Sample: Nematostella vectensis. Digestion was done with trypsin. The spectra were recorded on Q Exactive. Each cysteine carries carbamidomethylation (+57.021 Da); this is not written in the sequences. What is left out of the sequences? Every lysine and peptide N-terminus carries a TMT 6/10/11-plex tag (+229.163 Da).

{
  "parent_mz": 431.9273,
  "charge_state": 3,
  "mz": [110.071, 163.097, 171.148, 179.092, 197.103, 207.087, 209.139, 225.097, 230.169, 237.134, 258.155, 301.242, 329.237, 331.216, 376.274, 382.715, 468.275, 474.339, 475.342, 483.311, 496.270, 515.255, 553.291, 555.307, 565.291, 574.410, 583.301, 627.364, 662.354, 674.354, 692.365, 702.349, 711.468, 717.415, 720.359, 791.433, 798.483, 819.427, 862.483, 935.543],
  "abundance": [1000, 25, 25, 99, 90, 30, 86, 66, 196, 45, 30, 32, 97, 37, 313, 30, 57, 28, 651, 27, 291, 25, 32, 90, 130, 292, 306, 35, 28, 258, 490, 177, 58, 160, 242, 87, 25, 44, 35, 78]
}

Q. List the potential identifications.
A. EHSHVVK
Estimated confidence: 98%

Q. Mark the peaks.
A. immonium H at 110.07, internal HS-CO at 197.10, internal HS-H2O at 207.09, internal HV-CO at 209.14, internal HS at 225.10, cleaved tag at 230.17, internal HV at 237.13, a1 at 331.22, y1 at 376.27, a2 at 468.28, y2 at 475.34, b2 at 496.27, a3 at 555.31, b3-H2O at 565.29, y3 at 574.41, b3 at 583.30, a4 at 692.37, b4-H2O at 702.35, y4 at 711.47, b4 at 720.36, a5 at 791.43, b5 at 819.43

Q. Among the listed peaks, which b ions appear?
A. b2, b3, b4 and b5.

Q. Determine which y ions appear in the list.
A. y1, y2, y3 and y4.

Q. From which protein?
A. Dolichyl-diphosphooligosaccharide--protein glycosyltransferase subunit 2 (NEMVEDRAFT_v1g245416, A7SI16), residues 406 to 412.